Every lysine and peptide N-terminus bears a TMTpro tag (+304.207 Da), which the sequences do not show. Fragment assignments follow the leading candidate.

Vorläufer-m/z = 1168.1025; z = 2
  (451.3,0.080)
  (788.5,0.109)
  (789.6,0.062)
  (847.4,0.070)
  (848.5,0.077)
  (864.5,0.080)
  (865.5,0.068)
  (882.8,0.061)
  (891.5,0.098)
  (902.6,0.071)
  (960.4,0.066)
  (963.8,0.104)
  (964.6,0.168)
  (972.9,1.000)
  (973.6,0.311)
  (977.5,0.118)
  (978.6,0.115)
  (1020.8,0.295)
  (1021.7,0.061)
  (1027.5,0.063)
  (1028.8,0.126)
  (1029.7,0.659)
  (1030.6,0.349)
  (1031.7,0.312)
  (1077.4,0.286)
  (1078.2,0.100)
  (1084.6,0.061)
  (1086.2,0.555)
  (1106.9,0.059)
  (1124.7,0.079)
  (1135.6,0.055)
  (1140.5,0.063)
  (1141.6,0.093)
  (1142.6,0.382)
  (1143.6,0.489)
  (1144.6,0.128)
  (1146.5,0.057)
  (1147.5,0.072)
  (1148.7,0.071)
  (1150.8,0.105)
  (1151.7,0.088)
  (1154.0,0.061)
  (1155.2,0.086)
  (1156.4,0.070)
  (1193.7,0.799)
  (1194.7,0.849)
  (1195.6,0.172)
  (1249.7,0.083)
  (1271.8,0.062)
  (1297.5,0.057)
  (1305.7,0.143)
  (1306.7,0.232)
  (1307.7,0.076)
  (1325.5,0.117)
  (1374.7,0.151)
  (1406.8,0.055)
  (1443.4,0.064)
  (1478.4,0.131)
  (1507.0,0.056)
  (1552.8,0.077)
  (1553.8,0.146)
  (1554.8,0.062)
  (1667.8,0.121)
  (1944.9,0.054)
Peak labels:
- 1142.6: y9
- 1305.7: y10 +Y
- 788.5: b4
- 902.6: b5 +N
- 1193.7: b7 +QY
- 1552.8: b10 +PDF
- 1027.5: y8-H2O
- 1124.7: y9-H2O
- 789.6: b4+i
Putative IDs:
- LEQLNQYPDFNNYLIF [0.80]
- anything else [0.20]

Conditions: Organism(s): Homo sapiens. Experimental condition: strain: HEK293T; material: cultured cells; extract: AHA-labelled newly synthesized proteins, streptavidin enrichment. Peptides were generated by digestion with trypsin. The peptide ions were fragmented by CID; the mass spectrometer was Orbitrap Fusion Lumos. Fragment masses are of low resolution, good to about 0.5 m/z.